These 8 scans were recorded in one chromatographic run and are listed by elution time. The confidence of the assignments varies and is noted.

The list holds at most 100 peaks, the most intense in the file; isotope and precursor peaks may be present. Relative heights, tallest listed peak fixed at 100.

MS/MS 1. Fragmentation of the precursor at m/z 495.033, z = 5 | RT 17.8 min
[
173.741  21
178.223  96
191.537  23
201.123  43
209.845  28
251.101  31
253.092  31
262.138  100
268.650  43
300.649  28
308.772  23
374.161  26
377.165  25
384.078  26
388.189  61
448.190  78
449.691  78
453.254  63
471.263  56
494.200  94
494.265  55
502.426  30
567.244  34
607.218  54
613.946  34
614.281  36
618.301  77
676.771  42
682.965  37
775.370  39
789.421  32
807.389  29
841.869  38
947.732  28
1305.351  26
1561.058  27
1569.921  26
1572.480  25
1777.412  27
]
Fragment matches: y6+ = 775.370; y6++ = 388.189; y15++ = 841.869; b5+ = 471.263; b6+ +M(ox) = 618.301; b5-H2O+ = 453.254; b6-H2O++ = 300.649
Possible peptides:
1. RVAGSM(ox)VASGDMAHATHPNYPER picked at isotope +1 0.60
Precursor neutral mass: 2470.129 Da (M+1 peak)

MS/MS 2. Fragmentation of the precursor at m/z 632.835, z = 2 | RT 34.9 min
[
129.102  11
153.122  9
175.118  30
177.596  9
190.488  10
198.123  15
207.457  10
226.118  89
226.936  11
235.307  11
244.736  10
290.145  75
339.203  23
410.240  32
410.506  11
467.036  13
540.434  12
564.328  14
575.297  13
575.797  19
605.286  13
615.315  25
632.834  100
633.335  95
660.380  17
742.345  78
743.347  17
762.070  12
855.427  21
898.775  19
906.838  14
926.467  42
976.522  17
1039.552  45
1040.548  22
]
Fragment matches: y1+ +R = 175.118; y2+ +D = 290.145; y5+ +LSD = 605.286; y6+ +H = 742.345; y7+ +I = 855.427; y8+ +A = 926.467; y9+ +L = 1039.552; b2+ +PQ = 226.118; b3+ +L = 339.203; b4+ +A = 410.240; b6+ +IH = 660.380; y10-H2O++ = 575.297; y10-NH3++ = 575.797; a2+ = 198.123; p++ = 632.834; p++ isotope = 633.335; y6+ isotope = 743.347; y9+ isotope = 1040.548
Possible peptides:
1. PQLAIHLSDDR 0.99
PTMs: none | Backbone bonds with an ion: 7 of 10 | Precursor neutral mass: 1263.655 Da

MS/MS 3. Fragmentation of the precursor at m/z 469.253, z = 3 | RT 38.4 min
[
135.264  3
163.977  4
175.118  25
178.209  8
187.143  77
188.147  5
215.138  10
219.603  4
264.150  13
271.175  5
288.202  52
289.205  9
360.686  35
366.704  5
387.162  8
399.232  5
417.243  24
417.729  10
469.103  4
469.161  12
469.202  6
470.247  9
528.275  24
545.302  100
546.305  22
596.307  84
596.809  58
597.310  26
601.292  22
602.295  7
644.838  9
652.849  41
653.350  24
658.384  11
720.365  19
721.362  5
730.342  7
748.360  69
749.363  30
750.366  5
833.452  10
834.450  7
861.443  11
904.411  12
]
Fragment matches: y1+ +R = 175.118; y2+ +I = 288.202; y3+ +E = 417.243; y4+ +Q = 545.302; y5+ +I = 658.384; y9++ = 596.307; y10++ +L = 652.849; b2+ +TL = 215.138; b5+ +DRD = 601.292; b6+ +F = 748.360; b7+ +I = 861.443; y2-NH3+ = 271.175; y3-H2O+ = 399.232; y4-NH3+ = 528.275; y4-H2O++ = 264.150; b6-H2O+ = 730.342; a2+ = 187.143; a6+ = 720.365; a7+ = 833.452; internal DRD = 387.162; a2+ isotope = 188.147; y2+ isotope = 289.205; y4+ isotope = 546.305; y9++ isotope = 596.809; y9++ 2nd isotope = 597.310; b5+ isotope = 602.295; y10++ isotope = 653.350; a6+ isotope = 721.362; b6+ isotope = 749.363; b6+ 2nd isotope = 750.366; a7+ isotope = 834.450
Possible peptides:
1. TLDRDFIQEIR 0.99
PTMs: none | Backbone bonds with an ion: 8 of 10 | Precursor neutral mass: 1404.737 Da

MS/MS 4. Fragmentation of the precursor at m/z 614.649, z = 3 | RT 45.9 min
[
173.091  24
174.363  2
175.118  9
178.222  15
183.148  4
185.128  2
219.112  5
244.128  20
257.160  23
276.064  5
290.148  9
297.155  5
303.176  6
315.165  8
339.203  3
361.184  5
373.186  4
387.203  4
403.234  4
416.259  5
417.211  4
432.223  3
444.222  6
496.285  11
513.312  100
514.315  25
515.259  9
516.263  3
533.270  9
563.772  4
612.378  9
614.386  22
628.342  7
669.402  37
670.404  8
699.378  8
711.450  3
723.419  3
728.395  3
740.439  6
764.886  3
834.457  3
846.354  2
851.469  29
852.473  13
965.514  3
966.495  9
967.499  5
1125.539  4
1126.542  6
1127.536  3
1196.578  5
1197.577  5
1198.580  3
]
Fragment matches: y1+ +R = 175.118; y2+ +Q = 303.176; y3+ +L = 416.259; y4+ +P = 513.312; y4++ = 257.160; y5+ +V = 612.378; y6+ +G = 669.402; y7+ +A = 740.439; y9+ +D(-h2o)Q = 965.514; y10+ +C(cam) = 1125.539; y11+ +A = 1196.578; b2+ +TA = 173.091; b3+ +A = 244.128; b4+ +A = 315.165; b6+ +FA = 533.270; y4-NH3+ = 496.285; y8-NH3+ = 851.469; b4-H2O+ = 297.155; b5-H2O+ = 444.222; b6-H2O+ = 515.259; b7-H2O+ = 628.342; b8-H2O+ = 699.378; internal AL = 185.128; internal AF = 219.112; internal AAF = 290.148; internal PLQ = 339.203; internal AAAF = 361.184; internal AFAL = 403.234; y4+ isotope = 514.315; b6-H2O+ isotope = 516.263; y6+ isotope = 670.404; y8-NH3+ isotope = 852.473; y11+ isotope = 1197.577; y11+ 2nd isotope = 1198.580
Possible peptides:
1. TAAAFALAC(cam)D(-h2o)QAGVPLQR 0.90
PTMs: carbamidomethylation on C9 and dehydration on D10 | Backbone bonds with an ion: 14 of 17 | Precursor neutral mass: 1840.925 Da

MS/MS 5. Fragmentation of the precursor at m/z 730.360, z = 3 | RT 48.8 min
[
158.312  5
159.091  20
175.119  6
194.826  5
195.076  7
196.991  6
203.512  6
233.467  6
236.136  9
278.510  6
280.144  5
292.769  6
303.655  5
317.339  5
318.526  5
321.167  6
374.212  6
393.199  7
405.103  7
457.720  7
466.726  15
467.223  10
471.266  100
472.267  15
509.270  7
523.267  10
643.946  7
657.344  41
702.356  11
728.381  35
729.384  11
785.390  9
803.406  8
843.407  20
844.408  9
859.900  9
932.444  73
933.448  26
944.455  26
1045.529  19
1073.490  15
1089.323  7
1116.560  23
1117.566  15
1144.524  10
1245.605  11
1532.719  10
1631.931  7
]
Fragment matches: y1+ +R = 175.119; y4+ +AAG = 374.212; y5+ +P = 471.266; y5++ = 236.136; y6+ +W = 657.344; y7+ +A = 728.381; y8+ +D = 843.407; y9+ +T = 944.455; y10+ +E = 1073.490; y11+ +A = 1144.524; b6+ = 702.356; b7+ +T = 803.406; b8+ +E = 932.444; b8++ = 466.726; b9+ +L = 1045.529; b9++ = 523.267; b10+ +A = 1116.560; b11+ +E = 1245.605; b14+ +TDA = 1532.719; b15++ +W = 859.900; b7-H2O+ = 785.390; b7-H2O++ = 393.199; b8-H2O++ = 457.720; immonium W = 159.091; b8++ isotope = 467.223; y5+ isotope = 472.267; y7+ isotope = 729.384; y8+ isotope = 844.408; b8+ isotope = 933.448; b10+ isotope = 1117.566
Possible peptides:
1. (+26)-LRDAGYTELAETDAWPAAGR 0.60
Precursor neutral mass: 2188.058 Da

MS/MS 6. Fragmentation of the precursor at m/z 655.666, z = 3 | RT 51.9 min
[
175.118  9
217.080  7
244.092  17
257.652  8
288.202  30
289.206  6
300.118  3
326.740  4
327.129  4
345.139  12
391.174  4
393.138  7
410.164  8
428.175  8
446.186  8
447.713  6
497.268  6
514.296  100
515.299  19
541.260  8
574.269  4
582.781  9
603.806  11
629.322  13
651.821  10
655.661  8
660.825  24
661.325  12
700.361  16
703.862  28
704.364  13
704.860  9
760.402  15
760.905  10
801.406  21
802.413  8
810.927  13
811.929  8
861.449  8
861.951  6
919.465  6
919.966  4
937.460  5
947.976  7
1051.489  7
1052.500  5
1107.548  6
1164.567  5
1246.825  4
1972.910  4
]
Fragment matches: none made
Possible peptides: unassigned
Precursor neutral mass: 1963.976 Da

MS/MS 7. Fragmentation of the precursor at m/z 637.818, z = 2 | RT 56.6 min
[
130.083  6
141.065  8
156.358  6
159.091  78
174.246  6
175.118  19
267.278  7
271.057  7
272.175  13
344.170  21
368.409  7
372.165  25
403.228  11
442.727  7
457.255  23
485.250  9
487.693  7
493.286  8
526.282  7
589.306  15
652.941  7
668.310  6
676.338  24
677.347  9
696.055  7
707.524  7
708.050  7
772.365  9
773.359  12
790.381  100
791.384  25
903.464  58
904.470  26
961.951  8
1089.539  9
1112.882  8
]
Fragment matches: y1+ +R = 175.118; y3+ +LD = 403.228; y4+ +W = 589.306; y5+ +S = 676.338; y6+ +N = 790.381; y7+ +L = 903.464; y8+ +W = 1089.539; b4+ = 372.165; b5+ +L = 485.250; y6-H2O+ = 772.365; y6-NH3+ = 773.359; b7-H2O+ = 668.310; a4+ = 344.170; a5+ = 457.255; immonium W = 159.091; y5+ isotope = 677.347; y6+ isotope = 791.384; y7+ isotope = 904.470
Possible peptides:
1. GGAWLNSWLDR 0.99
PTMs: none | Backbone bonds with an ion: 7 of 10 | Precursor neutral mass: 1273.621 Da

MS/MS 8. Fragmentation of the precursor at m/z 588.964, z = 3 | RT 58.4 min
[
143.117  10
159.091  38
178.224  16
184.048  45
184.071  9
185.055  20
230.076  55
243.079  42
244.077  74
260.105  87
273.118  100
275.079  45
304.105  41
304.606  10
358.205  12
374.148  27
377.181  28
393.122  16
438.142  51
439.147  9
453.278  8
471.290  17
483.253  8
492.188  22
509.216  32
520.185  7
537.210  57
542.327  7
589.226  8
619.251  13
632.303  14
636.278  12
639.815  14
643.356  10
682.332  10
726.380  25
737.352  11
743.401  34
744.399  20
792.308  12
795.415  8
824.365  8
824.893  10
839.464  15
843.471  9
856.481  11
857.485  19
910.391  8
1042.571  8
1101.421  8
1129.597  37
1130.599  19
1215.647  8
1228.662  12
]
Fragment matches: y3+ +AS(-h2o)N = 273.118; y7+ = 743.401; y8+ +I = 856.481; y9+ +W = 1042.571; y10+ +S = 1129.597; y11+ +V = 1228.662; b2+ +VC(cam) = 260.105; b3+ +N = 374.148; b4+ +Y = 537.210; b5+ +V = 636.278; b10++ = 639.815; y2-H2O+ = 184.071; y2-NH3+ = 185.055; y7-NH3+ = 726.380; y8-NH3+ = 839.464; y14-NH3++ = 824.893; b4-NH3+ = 520.185; b5-NH3+ = 619.251; a4+ = 509.216; internal C(cam)N = 275.079; internal KQT = 358.205; internal NYV = 377.181; internal C(cam)NY = 438.142; internal IKQT = 471.290; immonium W = 159.091; internal C(cam)NY isotope = 439.147; y7+ isotope = 744.399; y10+ isotope = 1130.599
Possible peptides:
1. VC(cam)NYVSWIKQTIAS(-h2o)N 0.85
PTMs: carbamidomethylation on C2 and dehydration on S14 | Backbone bonds with an ion: 9 of 14 | Precursor neutral mass: 1763.870 Da

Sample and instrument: The sample was taken from Mycolicibacterium smegmatis. The sample: material: cells; genotype: ApeB-FLAG; treatment: anhydrotetracycline induction; dose: 10 ng/mL anhydrotetracycline; time: exponential phase (6 h); medium: Middlebrook 7H9 with 0.2% glycerol and 0.05% Tween 80; extract: anti-FLAG immunoprecipitation eluate. The peptides come from proteins digested with trypsin. Acquisition: HCD on Orbitrap Fusion Lumos.